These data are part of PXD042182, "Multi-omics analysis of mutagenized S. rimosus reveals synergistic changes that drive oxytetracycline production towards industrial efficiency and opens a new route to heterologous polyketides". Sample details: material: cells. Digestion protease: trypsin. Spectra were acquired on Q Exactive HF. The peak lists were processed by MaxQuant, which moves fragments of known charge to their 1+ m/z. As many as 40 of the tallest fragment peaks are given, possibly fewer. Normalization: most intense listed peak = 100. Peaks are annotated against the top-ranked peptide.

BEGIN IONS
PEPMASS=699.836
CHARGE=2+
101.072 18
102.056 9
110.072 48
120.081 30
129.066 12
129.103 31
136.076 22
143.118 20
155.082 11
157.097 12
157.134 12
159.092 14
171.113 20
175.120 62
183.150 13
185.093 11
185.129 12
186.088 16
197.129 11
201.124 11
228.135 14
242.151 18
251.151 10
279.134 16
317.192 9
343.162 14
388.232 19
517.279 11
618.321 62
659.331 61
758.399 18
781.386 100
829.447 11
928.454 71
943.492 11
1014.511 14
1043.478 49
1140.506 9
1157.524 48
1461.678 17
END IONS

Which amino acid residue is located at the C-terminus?
Arginine (R)

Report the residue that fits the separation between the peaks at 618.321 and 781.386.
A residue mass of 163.063, that of tyrosine (Y), matches the observed gap of 163.065.

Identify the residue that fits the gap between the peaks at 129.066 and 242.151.
The peaks are 113.085 apart, matching leucine or isoleucine (L/I) with residue mass 113.084.

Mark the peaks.
y7 (781.386) | y8 (928.454) | y1 (175.120) | y6 (618.321) | y9 (1043.478) | y10 (1157.524) | immonium F (120.081) | immonium Y (136.076) | y4 (388.232) | b3 (242.151) | a2 (101.072) | int LND (343.162) | int LN (228.135) | int AL-CO (157.134) | int AL (185.129) | b2 (129.066) | y5 (517.279) | immonium E (102.056) | y3 (317.192) | y10-NH3 (1140.506)

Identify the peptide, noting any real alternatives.
1) GALNDFYTEAAAR, probability 0.99

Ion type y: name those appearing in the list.
y1, y3, y4, y5, y6, y7, y8, y9 and y10.

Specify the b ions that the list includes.
b2 and b3.

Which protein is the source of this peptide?
Precorrin-2 C(20)-methyltransferase (cobI, A0ABY3Z424), residues 86 to 98.

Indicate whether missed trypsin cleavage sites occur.
The peptide contains none.